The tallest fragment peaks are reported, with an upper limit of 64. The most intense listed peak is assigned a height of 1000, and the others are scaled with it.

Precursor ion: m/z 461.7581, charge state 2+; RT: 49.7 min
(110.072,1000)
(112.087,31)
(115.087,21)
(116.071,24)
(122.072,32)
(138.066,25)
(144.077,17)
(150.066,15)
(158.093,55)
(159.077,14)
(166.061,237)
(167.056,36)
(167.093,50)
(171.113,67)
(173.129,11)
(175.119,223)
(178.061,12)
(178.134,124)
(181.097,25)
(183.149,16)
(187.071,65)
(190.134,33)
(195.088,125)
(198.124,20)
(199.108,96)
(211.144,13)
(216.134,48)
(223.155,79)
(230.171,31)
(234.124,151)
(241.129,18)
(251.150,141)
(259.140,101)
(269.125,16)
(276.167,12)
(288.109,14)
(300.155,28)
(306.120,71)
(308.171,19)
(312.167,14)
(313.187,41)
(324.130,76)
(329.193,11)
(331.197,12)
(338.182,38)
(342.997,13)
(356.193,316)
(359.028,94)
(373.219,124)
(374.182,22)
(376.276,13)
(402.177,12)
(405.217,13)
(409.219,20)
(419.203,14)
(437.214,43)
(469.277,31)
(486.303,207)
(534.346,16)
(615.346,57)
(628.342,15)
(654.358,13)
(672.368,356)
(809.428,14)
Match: IHGELPTR
ID confidence: confident
Modifications: none
Chemical formula: C40H67N13O12
Monoisotopic mass: 921.5032 Da
Mass error: -1.7 ppm
Bonds covered: 7 of 7
Neutral mass: 921.502 Da
Marked peaks: 110.072: imm H; 112.087: imm R-17; 158.093: y1-17; 159.077: internal GE-28; 167.093: internal HG-28; 171.113: internal PT-28; 175.119: y1; 181.097: internal PT-18; 183.149: internal LP-28; 187.071: internal GE; 195.088: internal HG; 199.108: internal PT; 211.144: internal LP; 223.155: a2; 251.150: b2; 259.140: y2-17; 276.167: y2; 300.155: internal GEL; 306.120: internal HGE-18; 308.171: b3; 324.130: internal HGE; 356.193: y3-17; 373.219: y3; 405.217: y7^2+; 409.219: a4; 419.203: b4-18; 437.214: b4; 469.277: y4-17; 486.303: y4; 615.346: y5; 654.358: y6-18; 672.368: y6; 809.428: y7

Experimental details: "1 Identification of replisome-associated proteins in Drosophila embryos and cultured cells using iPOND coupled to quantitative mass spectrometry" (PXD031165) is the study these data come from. In terms of species, the sample is from Drosophila melanogaster. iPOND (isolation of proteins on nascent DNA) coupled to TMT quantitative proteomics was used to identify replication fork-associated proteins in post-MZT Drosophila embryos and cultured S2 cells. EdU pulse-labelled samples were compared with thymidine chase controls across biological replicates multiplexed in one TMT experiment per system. The sample: material: whole embryos; time: 3-5 h after egg laying (post-MZT); extract: iPOND streptavidin pull-down of EdU-labelled nascent chromatin; multiplexed conditions: EdU pulse and thymidine chase replicates. Proteolysis was carried out with trypsin. Tandem mass spectra were obtained by HCD.